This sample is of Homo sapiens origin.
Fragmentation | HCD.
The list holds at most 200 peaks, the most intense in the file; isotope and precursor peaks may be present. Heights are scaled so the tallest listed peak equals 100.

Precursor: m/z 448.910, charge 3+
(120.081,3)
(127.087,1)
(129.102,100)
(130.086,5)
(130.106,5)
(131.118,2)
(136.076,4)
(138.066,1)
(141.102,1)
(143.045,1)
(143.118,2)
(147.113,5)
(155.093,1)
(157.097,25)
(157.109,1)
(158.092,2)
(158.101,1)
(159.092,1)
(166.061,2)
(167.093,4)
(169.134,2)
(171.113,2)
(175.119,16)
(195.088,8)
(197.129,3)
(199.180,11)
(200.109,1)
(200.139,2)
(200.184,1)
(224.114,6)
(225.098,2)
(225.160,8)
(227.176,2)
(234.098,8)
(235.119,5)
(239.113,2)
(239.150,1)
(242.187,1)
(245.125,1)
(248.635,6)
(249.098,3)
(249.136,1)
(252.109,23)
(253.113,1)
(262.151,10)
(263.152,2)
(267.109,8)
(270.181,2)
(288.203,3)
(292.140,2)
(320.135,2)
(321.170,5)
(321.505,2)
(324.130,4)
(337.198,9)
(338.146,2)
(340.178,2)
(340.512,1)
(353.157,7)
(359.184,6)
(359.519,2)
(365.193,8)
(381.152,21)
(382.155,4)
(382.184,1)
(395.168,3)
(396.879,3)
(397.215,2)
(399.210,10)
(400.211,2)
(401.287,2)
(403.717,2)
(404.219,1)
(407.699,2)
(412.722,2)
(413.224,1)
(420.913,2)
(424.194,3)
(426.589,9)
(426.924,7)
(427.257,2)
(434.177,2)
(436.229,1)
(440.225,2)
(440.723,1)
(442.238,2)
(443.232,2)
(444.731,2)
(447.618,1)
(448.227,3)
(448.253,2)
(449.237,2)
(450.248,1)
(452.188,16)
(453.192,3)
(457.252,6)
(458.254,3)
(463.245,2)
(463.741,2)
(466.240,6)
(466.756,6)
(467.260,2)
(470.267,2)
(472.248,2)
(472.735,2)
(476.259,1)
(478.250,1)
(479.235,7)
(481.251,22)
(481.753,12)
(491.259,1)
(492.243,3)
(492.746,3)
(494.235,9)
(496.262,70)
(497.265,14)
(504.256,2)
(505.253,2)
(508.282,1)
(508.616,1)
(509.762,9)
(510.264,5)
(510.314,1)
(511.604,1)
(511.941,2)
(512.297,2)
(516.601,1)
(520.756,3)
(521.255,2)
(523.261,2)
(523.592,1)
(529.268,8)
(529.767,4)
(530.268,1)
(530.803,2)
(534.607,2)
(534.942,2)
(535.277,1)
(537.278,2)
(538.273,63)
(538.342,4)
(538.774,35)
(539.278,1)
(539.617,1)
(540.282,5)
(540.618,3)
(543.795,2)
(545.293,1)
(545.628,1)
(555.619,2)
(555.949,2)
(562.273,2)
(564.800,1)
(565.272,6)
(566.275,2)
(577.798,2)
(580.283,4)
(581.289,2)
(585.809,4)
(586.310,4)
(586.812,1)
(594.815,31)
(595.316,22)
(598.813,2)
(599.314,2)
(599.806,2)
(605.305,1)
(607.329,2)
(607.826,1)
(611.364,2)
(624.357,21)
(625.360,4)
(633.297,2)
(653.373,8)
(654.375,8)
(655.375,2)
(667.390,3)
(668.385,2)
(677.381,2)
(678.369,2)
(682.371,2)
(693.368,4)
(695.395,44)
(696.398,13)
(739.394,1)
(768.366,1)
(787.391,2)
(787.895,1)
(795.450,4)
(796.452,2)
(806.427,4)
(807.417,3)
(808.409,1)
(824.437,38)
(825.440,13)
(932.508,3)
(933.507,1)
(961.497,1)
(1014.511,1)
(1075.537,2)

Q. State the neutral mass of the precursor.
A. Evaluating 3 × (m/z − 1.00728) gives 1343.708 Da.

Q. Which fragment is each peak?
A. y1 +R = 175.119, y2 +S = 262.151, y3 +H = 399.210, y3++ = 200.109, y4 +P = 496.262, y4++ = 248.635, y5 +K = 624.357, y6 +A = 695.395, y7 +E = 824.437, y7++ = 412.722, y8 +H = 961.497, y8++ = 481.251, y9++ +G = 509.762, y9+++ = 340.178, y10 +G = 1075.537, y10++ = 538.273, y10+++ = 359.184, y11++ +I = 594.815, y11+++ = 396.879, b1 +(carb)-I = 157.097, b2 +I = 270.181, b11++ = 585.809, y1-H2O = 157.109, y1-NH3 = 158.092, y2-NH3 = 245.125, y3-NH3 = 382.184, y4-H2O = 478.250, y4-NH3 = 479.235, y5-NH3 = 607.329, y6-H2O = 677.381, y6-NH3 = 678.369, y7-H2O = 806.427, y7-NH3 = 807.417, y7-H2O++ = 403.717, y8-H2O++ = 472.248, y8-NH3++ = 472.735, y10-H2O++ = 529.268, a1 = 129.102, a2 = 242.187, prec-NH3+++ = 443.232, internal IG-CO = 143.118, internal GH-CO = 167.093, internal IG = 171.113, internal GH = 195.088, internal AK = 200.139, internal HS = 225.098, internal PH = 235.119, internal HE-CO = 239.113, internal HE-H2O = 249.098, internal GGH = 252.109, internal HE = 267.109, internal HEA-H2O = 320.135, internal GHE = 324.130, internal HEA = 338.146, internal IGGH = 365.193, internal GGHE = 381.152, internal GHEA = 395.168, internal KPHS = 450.248, internal HEAK = 466.240, a1 M+1 = 130.106, b1 M+1 = 158.101, y4++ M+1 = 249.136, internal GGH M+1 = 253.113, y2 M+1 = 263.152, y9+++ M+1 = 340.512, y10+++ M+1 = 359.519, internal GGHE M+1 = 382.155, y11+++ M+1 = 397.215, y3 M+1 = 400.211, y7-H2O++ M+1 = 404.219, y7++ M+1 = 413.224, y8++ M+1 = 481.753, y4 M+1 = 497.265, y9++ M+1 = 510.264, y10-H2O++ M+1 = 529.767, y10-H2O++ M+2 = 530.268, y10++ M+1 = 538.774, y10++ M+2 = 539.278, b11++ M+1 = 586.310, b11++ M+2 = 586.812, y11++ M+1 = 595.316, y5 M+1 = 625.360, y6 M+1 = 696.398, y7 M+1 = 825.440

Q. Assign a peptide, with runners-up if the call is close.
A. (carb)-IIGGHEAKPHSR 99%